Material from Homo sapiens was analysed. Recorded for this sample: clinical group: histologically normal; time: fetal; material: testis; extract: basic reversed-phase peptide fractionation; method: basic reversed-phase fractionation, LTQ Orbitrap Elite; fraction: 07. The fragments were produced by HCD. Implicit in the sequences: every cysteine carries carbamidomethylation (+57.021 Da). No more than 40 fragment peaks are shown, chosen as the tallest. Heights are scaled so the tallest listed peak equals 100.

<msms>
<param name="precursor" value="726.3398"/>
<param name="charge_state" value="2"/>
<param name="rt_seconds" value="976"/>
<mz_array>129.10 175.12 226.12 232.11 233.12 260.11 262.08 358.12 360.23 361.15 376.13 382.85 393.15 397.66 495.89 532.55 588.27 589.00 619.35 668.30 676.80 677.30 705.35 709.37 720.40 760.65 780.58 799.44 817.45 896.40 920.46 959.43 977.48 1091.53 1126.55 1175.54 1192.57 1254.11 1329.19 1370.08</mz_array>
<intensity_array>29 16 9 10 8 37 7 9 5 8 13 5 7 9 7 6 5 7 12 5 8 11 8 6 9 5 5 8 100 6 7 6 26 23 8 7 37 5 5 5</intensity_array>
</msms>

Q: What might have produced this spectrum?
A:
1. VCTNCPTGTTGKR (0.99)

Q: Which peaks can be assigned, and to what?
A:
y8	817.45
b2	260.11
y11	1192.57
y9	977.48
y10	1091.53
y1	175.12
int(CTN)	376.13
y6	619.35
y12 2+ isotope	677.30
a2	232.11
y7	720.40
int(CTN-H2O)	358.12
b3	361.15
y8-H2O	799.44
y12 2+	676.80
y11-NH3	1175.54
int(CT)	262.08
y3	360.23
y12-NH3 2+	668.30